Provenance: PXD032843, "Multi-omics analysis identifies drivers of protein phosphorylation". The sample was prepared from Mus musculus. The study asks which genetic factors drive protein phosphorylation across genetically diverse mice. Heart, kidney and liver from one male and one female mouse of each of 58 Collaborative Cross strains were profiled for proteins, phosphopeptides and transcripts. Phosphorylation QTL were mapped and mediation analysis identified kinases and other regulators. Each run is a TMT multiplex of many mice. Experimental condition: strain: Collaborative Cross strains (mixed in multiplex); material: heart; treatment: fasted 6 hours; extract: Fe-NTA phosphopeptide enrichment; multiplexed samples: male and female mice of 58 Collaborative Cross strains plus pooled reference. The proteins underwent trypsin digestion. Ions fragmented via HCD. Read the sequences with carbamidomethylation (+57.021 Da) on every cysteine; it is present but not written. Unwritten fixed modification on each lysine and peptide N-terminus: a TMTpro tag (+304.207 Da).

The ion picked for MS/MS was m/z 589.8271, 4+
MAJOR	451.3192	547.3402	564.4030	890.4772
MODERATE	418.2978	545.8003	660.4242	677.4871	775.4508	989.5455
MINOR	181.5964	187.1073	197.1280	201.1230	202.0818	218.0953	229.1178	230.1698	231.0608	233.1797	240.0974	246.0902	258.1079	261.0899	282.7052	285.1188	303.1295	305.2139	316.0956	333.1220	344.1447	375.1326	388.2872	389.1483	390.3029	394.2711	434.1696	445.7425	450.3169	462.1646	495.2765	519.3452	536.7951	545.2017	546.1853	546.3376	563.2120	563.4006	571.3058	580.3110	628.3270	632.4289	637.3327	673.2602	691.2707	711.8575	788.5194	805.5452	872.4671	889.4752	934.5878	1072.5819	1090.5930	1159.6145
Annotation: 451.3192 y1 +K, 564.4030 y2 +I, 282.7052 y2 2+, 677.4871 y3 +I, 805.5452 y4 +Q, 934.5878 y5 +E, 418.2978 b1 +L, 547.3402 b2 +E, 660.4242 b3 +L, 775.4508 b4 +D, 890.4772 b5 +D, 989.5455 b6 +V, 1090.5930 b7 +T, 788.5194 y4-NH3, 872.4671 b5-H2O, 1072.5819 b7-H2O, 1159.6145 b8-H2O, 390.3029 a1, 519.3452 a2, 632.4289 a3, 201.1230 internal VT, 202.0818 internal SN, 218.0953 internal NM-CO, 229.1178 internal LD, 231.0608 internal DD, 240.0974 internal EQ-H2O, 246.0902 internal NM, 258.1079 internal EQ, 261.0899 internal ME, 285.1188 internal TSN-H2O, 303.1295 internal TSN, 333.1220 internal SNM, 344.1447 internal LDD, 375.1326 internal NME, 389.1483 internal MEQ, 434.1696 internal TSNM, 462.1646 internal SNME, 305.2139 intact tag
Putative peptide: LELDDVTSNMEQIIK 99%
Formula: C90[13C]14H176N20[15N]4O34S; Mass error: -2.5 ppm; Intensity explained: 84%; Bond coverage: 12 of 14; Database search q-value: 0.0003; Neutral mass: 2355.279 Da